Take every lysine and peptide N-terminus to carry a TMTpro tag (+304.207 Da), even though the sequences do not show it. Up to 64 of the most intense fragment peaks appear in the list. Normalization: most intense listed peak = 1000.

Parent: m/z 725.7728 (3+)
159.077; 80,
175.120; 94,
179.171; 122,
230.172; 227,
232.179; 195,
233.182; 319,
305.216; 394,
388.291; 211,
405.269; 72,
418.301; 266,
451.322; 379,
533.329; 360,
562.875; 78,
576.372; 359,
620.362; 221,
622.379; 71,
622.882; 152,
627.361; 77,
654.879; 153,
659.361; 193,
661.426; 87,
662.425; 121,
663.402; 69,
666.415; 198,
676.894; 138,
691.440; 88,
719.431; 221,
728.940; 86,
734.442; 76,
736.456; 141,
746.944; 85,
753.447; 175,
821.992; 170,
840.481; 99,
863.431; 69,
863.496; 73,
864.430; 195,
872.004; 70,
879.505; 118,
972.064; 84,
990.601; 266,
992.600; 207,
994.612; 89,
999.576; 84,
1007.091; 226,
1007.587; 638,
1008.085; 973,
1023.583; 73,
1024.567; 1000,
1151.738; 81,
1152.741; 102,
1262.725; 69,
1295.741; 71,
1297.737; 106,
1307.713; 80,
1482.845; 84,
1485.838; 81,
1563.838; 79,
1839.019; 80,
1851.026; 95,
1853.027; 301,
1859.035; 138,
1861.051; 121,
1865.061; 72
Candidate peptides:
- IDSVKPSSSSQK (secure)
Elemental formula: C76[13C]21H166N18[15N]6O30
Cleavages seen: 9 of 11
From protein: E3 ubiquitin-protein ligase RBBP6 (Rbbp6, P97868)
Protein positions: 1070-1081
Species: Mus musculus
Observed mass: 2174.297 Da
Explained peaks:
451.322 → y1
666.415 → y3
753.447 → y4
840.481 → y5
1024.567 → y7
728.940 → y8²⁺
821.992 → y10²⁺
879.505 → y11²⁺
418.301 → b1
533.329 → b2
620.362 → b3
719.431 → b4
1151.738 → b5
576.372 → b5²⁺
691.440 → a4
734.442 → internal-DSVK
305.216 → intact tag
1152.741 → b5 isotope

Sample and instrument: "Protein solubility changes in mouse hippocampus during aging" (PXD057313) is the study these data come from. Sample: Mus musculus. Sample conditions: run type: fraction series; material: hippocampus; fraction: 13. Cleavage enzyme: trypsin. MS instrument: Orbitrap Exploris 480 | fragmentation: HCD.